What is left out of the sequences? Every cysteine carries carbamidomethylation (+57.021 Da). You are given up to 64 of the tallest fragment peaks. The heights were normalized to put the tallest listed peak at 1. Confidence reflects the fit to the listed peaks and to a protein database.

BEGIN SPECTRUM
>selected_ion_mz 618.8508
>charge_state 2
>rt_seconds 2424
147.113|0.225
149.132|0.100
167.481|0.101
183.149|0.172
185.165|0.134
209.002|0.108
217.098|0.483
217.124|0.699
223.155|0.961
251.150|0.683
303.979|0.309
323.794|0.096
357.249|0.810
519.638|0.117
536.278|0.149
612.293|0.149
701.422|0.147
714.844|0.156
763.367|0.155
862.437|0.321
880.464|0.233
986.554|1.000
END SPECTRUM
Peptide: HIGEVASSVPLK (prob. 90%)
Formula: C55H93N15O17
Theoretical neutral mass: 1235.6874 Da
Mass error: -0.3 ppm
Explained intensity: 64%
Bonds covered: 4 of 11
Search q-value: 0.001
Fragment assignments: 147.11 is y1+; 357.25 is y3+; 701.42 is y7+; 986.55 is y10+; 251.15 is b2+; 536.28 is b5+; 880.46 is b9+; 763.37 is b8-H2O+; 862.44 is b9-H2O+; 223.16 is a2+

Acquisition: The biological material was derived from Danio rerio. Sample conditions: material: photoreceptor outer segments (retina); genotype: bbs1 knockout; time: adult, 5 months; extract: sucrose gradient enriched outer segments. The enzyme used for digestion was trypsin. Instrument: Q Exactive HF (fragmentation by HCD).